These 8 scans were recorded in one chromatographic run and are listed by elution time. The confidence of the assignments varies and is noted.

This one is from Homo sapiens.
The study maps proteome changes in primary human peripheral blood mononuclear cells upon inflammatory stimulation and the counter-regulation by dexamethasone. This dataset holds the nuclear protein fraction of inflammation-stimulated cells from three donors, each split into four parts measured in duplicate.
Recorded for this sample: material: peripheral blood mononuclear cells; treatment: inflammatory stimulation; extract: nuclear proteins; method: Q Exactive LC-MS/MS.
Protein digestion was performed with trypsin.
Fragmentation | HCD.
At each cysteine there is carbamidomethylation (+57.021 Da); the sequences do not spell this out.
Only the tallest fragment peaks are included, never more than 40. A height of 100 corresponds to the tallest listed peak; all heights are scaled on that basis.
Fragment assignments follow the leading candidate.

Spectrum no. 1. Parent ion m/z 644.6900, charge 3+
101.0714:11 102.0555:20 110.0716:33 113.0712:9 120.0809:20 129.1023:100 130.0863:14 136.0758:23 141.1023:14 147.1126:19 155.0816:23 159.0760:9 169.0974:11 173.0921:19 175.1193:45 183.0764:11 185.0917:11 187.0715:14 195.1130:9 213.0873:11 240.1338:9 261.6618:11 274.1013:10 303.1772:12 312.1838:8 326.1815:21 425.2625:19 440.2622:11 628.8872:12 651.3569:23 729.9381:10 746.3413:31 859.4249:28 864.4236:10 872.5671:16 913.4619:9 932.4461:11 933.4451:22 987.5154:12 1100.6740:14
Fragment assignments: [(175.1193, "y1 +R"), (872.5671, "y7"), (1100.6740, "y9 +DI"), (628.8872, "y11++ +GV"), (729.9381, "y13++ +TT"), (183.0764, "b2-H2O"), (102.0555, "a1"), (173.0921, "a2"), (274.1013, "internal SGE"), (101.0714, "imm Q")]
Top hit: EASGETTGVDITKIQVKR
Assignment confidence: 90%
Competing matches: nothing close
Elemental formula: C81H142N24O30; Monoisotopic mass: 1931.0324 Da; Error: +8.2 ppm; Protein match: Zinc finger CCCH domain-containing protein 11A (ZC3H11A, O75152)

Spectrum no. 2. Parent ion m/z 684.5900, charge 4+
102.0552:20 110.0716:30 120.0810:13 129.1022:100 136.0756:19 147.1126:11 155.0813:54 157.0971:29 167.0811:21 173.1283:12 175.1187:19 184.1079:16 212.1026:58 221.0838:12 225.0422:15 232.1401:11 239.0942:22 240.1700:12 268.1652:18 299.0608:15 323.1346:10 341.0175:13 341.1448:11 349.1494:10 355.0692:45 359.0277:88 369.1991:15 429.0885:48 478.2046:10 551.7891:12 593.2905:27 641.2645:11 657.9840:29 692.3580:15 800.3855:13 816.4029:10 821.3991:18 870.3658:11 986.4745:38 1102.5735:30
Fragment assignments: [(175.1187, "y1 +R"), (232.1401, "y2 +G"), (369.1991, "y3 +H"), (593.2905, "y5 +SH"), (692.3580, "y6 +V"), (821.3991, "y7 +E"), (1102.5735, "y10 +PAL"), (551.7891, "y10++"), (816.4029, "y14++"), (986.4745, "y18++"), (657.9840, "y18+++"), (157.0971, "b2 +GV"), (129.1022, "a2"), (155.0813, "internal PG"), (184.1079, "internal PN-CO"), (212.1026, "internal PN"), (268.1652, "internal PGI"), (323.1346, "internal EPN-H2O"), (341.1448, "internal EPN"), (478.2046, "internal PGADH"), (641.2645, "internal PGADHY"), (102.0552, "imm E"), (110.0716, "imm H"), (136.0756, "imm Y")]
Top hit: GVEPNPGIPGADHYQTPALEVSHHGR
Assignment confidence: 90%
Competing matches: nothing close
Elemental formula: C119H179N37O38; Monoisotopic mass: 2734.3212 Da; Error: +3.5 ppm; Protein match: Lysine-specific demethylase 6B (KDM6B, O15054)

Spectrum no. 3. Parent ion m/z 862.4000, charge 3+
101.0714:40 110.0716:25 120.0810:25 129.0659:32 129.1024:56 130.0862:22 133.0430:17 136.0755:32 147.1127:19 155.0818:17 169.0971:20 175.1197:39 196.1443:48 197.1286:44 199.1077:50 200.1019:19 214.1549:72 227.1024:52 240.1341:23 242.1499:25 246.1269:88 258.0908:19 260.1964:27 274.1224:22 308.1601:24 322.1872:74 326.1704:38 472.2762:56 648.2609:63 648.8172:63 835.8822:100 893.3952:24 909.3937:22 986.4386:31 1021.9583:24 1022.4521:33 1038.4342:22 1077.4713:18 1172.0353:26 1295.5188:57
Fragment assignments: [(175.1197, "y1 +R"), (648.8172, "y10++"), (835.8822, "y14++"), (893.3952, "y15++ +D"), (986.4386, "y16++ +W"), (1021.9583, "y17++ +A"), (1172.0353, "y20++ +TAQ"), (242.1499, "b2 +QI"), (1077.4713, "y18-NH3++"), (326.1704, "b3-NH3"), (101.0714, "a1"), (214.1549, "a2"), (136.0755, "imm Y"), (1022.4521, "y17++ isotope")]
Top hit: QITAQAWDGTTDYQVEETSRER picked at isotope +1
Assignment confidence: 85%
Competing matches: nothing close
Elemental formula: C108H166N32O42; Monoisotopic mass: 2583.1837 Da; Protein match: 17S U2 SnRNP complex component HTATSF1 (HTATSF1, O43719)

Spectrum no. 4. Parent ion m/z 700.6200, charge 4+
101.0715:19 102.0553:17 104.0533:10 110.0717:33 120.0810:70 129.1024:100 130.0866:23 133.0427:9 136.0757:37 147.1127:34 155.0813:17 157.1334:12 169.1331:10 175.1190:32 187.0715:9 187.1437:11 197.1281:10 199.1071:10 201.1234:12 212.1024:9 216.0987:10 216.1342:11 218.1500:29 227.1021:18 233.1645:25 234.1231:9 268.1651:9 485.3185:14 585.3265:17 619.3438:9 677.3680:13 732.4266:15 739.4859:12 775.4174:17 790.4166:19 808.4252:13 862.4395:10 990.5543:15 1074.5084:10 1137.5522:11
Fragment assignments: [(147.1127, "y1 +K"), (218.1500, "y2 +A"), (775.4174, "y7"), (990.5543, "y9 +SK"), (485.3185, "b4"), (585.3265, "b10++"), (677.3680, "b12++ +PS"), (790.4166, "b14++ +PE"), (129.1024, "y1-H2O"), (130.0866, "y1-NH3"), (201.1234, "y2-NH3"), (101.0715, "imm Q"), (102.0553, "imm E"), (104.0533, "imm M"), (120.0810, "imm F")]
Top hit: RLSKPPFQTNPSPEMVSKLDLTDAK
Assignment confidence: 90%
Competing matches: nothing close
Elemental formula: C123H203N33O39S; Monoisotopic mass: 2798.4637 Da; Error: -4.6 ppm; Protein match: AT-rich interactive domain-containing protein 4B (ARID4B, Q4LE39)

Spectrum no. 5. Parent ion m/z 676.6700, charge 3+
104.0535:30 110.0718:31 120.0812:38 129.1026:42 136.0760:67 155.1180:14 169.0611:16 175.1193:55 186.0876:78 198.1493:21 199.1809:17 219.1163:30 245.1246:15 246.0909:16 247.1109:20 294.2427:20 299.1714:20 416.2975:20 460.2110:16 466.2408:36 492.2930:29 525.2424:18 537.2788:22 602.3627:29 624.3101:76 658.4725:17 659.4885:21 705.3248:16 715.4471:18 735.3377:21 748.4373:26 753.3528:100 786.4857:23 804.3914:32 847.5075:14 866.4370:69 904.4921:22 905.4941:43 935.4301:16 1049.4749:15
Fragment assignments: [(175.1193, "y1 +R"), (466.2408, "y4 +GFS"), (537.2788, "y5 +A"), (624.3101, "y6 +S"), (753.3528, "y7 +E"), (866.4370, "y8 +L"), (247.1109, "b2 +M(ox)V"), (705.3248, "b6"), (804.3914, "b7 +V"), (935.4301, "b8 +M"), (1049.4749, "b9 +N"), (525.2424, "b9++"), (245.1246, "y2-NH3"), (735.3377, "y7-H2O"), (219.1163, "a2"), (246.0909, "internal MN"), (104.0535, "imm M"), (120.0812, "imm F")]
Top hit: M(ox)VTKNDVMNLLESAGFSR
Assignment confidence: 99%
Competing matches: nothing close
Elemental formula: C85H142N24O29S2; Monoisotopic mass: 2026.9816 Da; Error: +3.2 ppm; Protein match: Structural maintenance of chromosomes protein 3 (SMC3, Q9UQE7)

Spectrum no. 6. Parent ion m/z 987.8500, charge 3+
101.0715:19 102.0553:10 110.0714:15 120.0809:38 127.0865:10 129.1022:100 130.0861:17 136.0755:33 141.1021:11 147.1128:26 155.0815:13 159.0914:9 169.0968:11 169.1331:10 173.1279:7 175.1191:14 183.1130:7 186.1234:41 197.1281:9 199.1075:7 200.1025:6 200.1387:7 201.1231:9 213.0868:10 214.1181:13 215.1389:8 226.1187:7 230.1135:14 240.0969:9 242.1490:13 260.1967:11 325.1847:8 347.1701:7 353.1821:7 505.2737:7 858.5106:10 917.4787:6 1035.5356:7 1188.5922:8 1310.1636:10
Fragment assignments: [(147.1128, "y1 +K"), (260.1967, "y2 +I"), (214.1181, "b2 +NV"), (505.2737, "b4 +KY"), (129.1022, "y1-H2O"), (130.0861, "y1-NH3"), (325.1847, "b3-NH3"), (186.1234, "a2"), (101.0715, "imm Q"), (102.0553, "imm E"), (136.0755, "imm Y")]
Top hit: NVKYELQ(deam)QLEGSSDRILELDQELIK
Assignment confidence: 15%
Competing matches: NVKYELQQ(deam)LEGSSDRILELDQELIK 15%; NVKYELQQLEGSSDRILELDQ(deam)ELIK 15%; NVKYELQQLEGSSDRILELDQELIK picked at isotope +1 10%

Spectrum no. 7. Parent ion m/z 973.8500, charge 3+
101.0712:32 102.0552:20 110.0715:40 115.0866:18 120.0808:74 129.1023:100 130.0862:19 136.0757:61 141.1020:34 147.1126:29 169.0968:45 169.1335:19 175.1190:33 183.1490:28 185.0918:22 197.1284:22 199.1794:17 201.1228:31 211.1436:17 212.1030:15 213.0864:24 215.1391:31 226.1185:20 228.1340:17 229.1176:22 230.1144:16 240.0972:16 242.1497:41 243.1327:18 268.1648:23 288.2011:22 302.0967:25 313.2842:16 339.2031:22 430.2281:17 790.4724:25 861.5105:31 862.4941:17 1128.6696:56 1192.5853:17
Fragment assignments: [(147.1126, "y1 +K"), (790.4724, "y8"), (861.5105, "y9 +A"), (1128.6696, "y12 +PAV"), (302.0967, "b3 +GED"), (1192.5853, "b11"), (129.1023, "y1-H2O"), (130.0862, "y1-NH3"), (215.1391, "y4-NH3++"), (242.1497, "internal AVA"), (268.1648, "internal PAV"), (339.2031, "internal PAVA"), (101.0712, "imm Q"), (102.0552, "imm E"), (110.0715, "imm H")]
Top hit: GEDLTSEHPLLEQVELPAVASVSASVIK picked at isotope +1
Assignment confidence: 60%
Competing matches: nothing close

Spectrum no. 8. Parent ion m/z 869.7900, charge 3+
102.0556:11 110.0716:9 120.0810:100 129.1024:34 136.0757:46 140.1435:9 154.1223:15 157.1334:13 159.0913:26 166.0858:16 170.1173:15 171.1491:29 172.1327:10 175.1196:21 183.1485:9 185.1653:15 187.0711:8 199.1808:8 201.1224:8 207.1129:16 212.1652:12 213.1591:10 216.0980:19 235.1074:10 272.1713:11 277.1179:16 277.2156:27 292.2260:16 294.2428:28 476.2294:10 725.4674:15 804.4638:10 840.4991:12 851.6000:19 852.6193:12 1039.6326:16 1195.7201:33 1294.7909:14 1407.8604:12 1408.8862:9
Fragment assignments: [(175.1196, "y1 +R"), (272.1713, "y2 +P"), (725.4674, "y6"), (840.4991, "y7 +D"), (1039.6326, "y9 +AK"), (1195.7201, "y11 +GV"), (1294.7909, "y12 +V"), (1407.8604, "y13 +L"), (235.1074, "b2 +FS"), (207.1129, "a2"), (185.1653, "internal VL-CO"), (187.0711, "internal GE"), (213.1591, "internal VL"), (102.0556, "imm E"), (120.0810, "imm F"), (136.0757, "imm Y"), (159.0913, "imm W")]
Top hit: FSN(deam)TGEDWYVLVGVAKDLILNPR
Assignment confidence: 45%
Competing matches: FSNTGEDWYVLVGVAKDLILNPR picked at isotope +1 45%
A deamidated peptide is hard to tell from a heavier isotope of the unmodified one.
Protein match: Splicing factor 3B subunit 3 (SF3B3, Q15393)